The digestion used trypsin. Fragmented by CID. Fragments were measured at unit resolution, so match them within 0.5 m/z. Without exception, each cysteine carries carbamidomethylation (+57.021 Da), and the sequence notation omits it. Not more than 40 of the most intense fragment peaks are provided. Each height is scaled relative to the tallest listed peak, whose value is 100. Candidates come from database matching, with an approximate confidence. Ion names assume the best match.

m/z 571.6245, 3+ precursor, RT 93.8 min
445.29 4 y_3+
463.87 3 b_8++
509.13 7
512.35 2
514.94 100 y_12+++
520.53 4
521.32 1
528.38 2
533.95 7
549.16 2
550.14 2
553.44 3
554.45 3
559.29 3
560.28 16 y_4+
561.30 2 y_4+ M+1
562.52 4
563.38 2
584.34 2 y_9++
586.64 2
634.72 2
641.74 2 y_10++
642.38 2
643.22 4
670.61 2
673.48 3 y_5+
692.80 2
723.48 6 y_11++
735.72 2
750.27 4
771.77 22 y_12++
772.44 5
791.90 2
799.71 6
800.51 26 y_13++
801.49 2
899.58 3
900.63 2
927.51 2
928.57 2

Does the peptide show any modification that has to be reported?
Yes (a heavy SILAC label on K6 and a heavy SILAC label on R14).

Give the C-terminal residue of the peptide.
Arginine, written R.

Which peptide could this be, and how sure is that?
IGPYDK(+8.01)DENIDFLR(+10.01)
Probability correct: 99%
Could also be: n/a